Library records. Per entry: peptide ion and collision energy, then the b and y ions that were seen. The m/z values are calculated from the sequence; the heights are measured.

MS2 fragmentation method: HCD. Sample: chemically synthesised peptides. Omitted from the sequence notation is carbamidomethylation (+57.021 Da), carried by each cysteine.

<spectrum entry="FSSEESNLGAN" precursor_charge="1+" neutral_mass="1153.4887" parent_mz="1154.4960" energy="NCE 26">
<peaks>
<pt Mz="133.061" y="40" ann="y1"/>
<pt Mz="204.098" y="40" ann="y2"/>
<pt Mz="261.119" y="110" ann="y3"/>
<pt Mz="322.140" y="30" ann="b3"/>
<pt Mz="374.203" y="210" ann="y4"/>
<pt Mz="451.182" y="80" ann="b4"/>
<pt Mz="488.246" y="140" ann="y5"/>
<pt Mz="575.278" y="210" ann="y6"/>
<pt Mz="580.225" y="240" ann="b5"/>
<pt Mz="667.257" y="110" ann="b6"/>
<pt Mz="704.321" y="60" ann="y7"/>
<pt Mz="781.300" y="380" ann="b7"/>
<pt Mz="894.384" y="1000" ann="b8"/>
<pt Mz="920.396" y="100" ann="y9"/>
<pt Mz="951.405" y="240" ann="b9"/>
<pt Mz="1022.443" y="330" ann="b10"/>
</peaks>
</spectrum>

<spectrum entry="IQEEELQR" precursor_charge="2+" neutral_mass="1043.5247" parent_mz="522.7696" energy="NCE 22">
<peaks>
<pt Mz="175.119" y="50" ann="y1"/>
<pt Mz="242.150" y="640" ann="b2"/>
<pt Mz="303.178" y="50" ann="y2"/>
<pt Mz="371.193" y="90" ann="b3"/>
<pt Mz="416.262" y="50" ann="y3"/>
<pt Mz="466.228" y="290" ann="y7 2+"/>
<pt Mz="500.235" y="30" ann="b4"/>
<pt Mz="545.304" y="70" ann="y4"/>
<pt Mz="629.278" y="20" ann="b5"/>
<pt Mz="674.347" y="170" ann="y5"/>
<pt Mz="742.362" y="10" ann="b6"/>
<pt Mz="803.389" y="1000" ann="y6"/>
<pt Mz="870.420" y="10" ann="b7"/>
<pt Mz="931.448" y="80" ann="y7"/>
</peaks>
</spectrum>

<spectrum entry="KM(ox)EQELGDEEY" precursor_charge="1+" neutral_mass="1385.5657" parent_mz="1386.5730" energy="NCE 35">
<peaks>
<pt Mz="182.081" y="122" ann="y1"/>
<pt Mz="276.138" y="463" ann="b2"/>
<pt Mz="311.124" y="98" ann="y2"/>
<pt Mz="440.166" y="49" ann="y3"/>
<pt Mz="533.239" y="488" ann="b4"/>
<pt Mz="612.215" y="122" ann="y5"/>
<pt Mz="662.281" y="854" ann="b5"/>
<pt Mz="725.299" y="512" ann="y6"/>
<pt Mz="775.365" y="1000" ann="b6"/>
<pt Mz="832.387" y="268" ann="b7"/>
<pt Mz="854.341" y="171" ann="y7"/>
<pt Mz="947.414" y="756" ann="b8"/>
<pt Mz="982.400" y="171" ann="y8"/>
<pt Mz="1076.456" y="293" ann="b9"/>
<pt Mz="1111.443" y="98" ann="y9"/>
<pt Mz="1205.499" y="293" ann="b10"/>
<pt Mz="1258.478" y="49" ann="y10"/>
</peaks>
</spectrum>

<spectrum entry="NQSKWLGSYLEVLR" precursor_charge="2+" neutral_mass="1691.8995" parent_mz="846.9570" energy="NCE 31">
<peaks>
<pt Mz="175.119" y="111" ann="y1"/>
<pt Mz="243.109" y="605" ann="b2"/>
<pt Mz="288.203" y="49" ann="y2"/>
<pt Mz="330.141" y="210" ann="b3"/>
<pt Mz="387.271" y="86" ann="y3"/>
<pt Mz="458.236" y="111" ann="b4"/>
<pt Mz="516.314" y="62" ann="y4"/>
<pt Mz="629.398" y="62" ann="y5"/>
<pt Mz="644.315" y="259" ann="b5"/>
<pt Mz="682.390" y="173" ann="y11 2+"/>
<pt Mz="725.906" y="222" ann="y12 2+"/>
<pt Mz="757.399" y="173" ann="b6"/>
<pt Mz="789.936" y="62" ann="y13 2+"/>
<pt Mz="792.461" y="99" ann="y6"/>
<pt Mz="879.493" y="161" ann="y7"/>
<pt Mz="901.453" y="12" ann="b8"/>
<pt Mz="936.515" y="1000" ann="y8"/>
<pt Mz="1049.599" y="778" ann="y9"/>
<pt Mz="1064.516" y="12" ann="b9"/>
<pt Mz="1235.678" y="926" ann="y10"/>
<pt Mz="1306.643" y="25" ann="b11"/>
<pt Mz="1363.773" y="148" ann="y11"/>
<pt Mz="1450.805" y="222" ann="y12"/>
</peaks>
</spectrum>

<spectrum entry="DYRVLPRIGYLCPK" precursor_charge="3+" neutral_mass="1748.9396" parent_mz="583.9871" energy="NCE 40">
<peaks>
<pt Mz="147.113" y="450" ann="y1"/>
<pt Mz="244.166" y="1000" ann="y2"/>
<pt Mz="279.098" y="70" ann="b2"/>
<pt Mz="404.196" y="140" ann="y3"/>
<pt Mz="435.199" y="130" ann="b3"/>
<pt Mz="450.756" y="100" ann="b7 2+"/>
<pt Mz="534.267" y="80" ann="b4"/>
<pt Mz="535.809" y="150" ann="b9 2+"/>
<pt Mz="552.305" y="60" ann="y9 2+"/>
<pt Mz="608.847" y="80" ann="y10 2+"/>
<pt Mz="617.341" y="550" ann="b10 2+"/>
<pt Mz="647.351" y="170" ann="b5"/>
<pt Mz="658.381" y="60" ann="y11 2+"/>
<pt Mz="673.883" y="350" ann="b11 2+"/>
<pt Mz="680.344" y="20" ann="y5"/>
<pt Mz="737.365" y="70" ann="y6"/>
<pt Mz="753.898" y="230" ann="b12 2+"/>
<pt Mz="850.449" y="30" ann="y7"/>
<pt Mz="1103.603" y="10" ann="y9"/>
</peaks>
</spectrum>